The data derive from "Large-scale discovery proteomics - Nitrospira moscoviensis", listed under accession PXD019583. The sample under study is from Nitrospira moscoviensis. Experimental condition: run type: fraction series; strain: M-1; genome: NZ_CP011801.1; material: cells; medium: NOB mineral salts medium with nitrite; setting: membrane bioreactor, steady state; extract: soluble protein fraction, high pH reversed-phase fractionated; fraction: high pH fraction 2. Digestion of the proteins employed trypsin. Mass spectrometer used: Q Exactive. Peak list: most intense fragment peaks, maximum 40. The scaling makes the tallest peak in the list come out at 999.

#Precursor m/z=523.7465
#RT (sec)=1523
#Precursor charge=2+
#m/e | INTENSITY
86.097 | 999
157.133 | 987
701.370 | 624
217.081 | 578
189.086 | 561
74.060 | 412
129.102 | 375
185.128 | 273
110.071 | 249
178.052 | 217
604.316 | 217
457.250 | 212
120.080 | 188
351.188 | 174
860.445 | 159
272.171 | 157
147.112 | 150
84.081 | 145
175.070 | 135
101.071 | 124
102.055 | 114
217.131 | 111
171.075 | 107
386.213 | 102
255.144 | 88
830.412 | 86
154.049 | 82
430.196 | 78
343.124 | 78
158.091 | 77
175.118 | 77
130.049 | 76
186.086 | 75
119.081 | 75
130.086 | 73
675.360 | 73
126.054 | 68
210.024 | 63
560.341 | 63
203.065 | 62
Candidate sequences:
1. SEEPFANPR [0.99]
Elemental formula: C45H67N13O16; Theoretical neutral mass: 1045.4829 Da; Precursor mass error: -4.2 ppm; Cleavages seen: 7 of 8; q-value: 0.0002; Organism: Nitrospira moscoviensis
Fragment annotation:
102.055	imm. E
120.080	imm. F
158.091	y1-NH3
175.118	y1
189.086	a2
217.081	b2
255.144	y2-NH3
272.171	y2
351.188	y6++
386.213	y3
457.250	y4
604.316	y5
701.370	y6
830.412	y7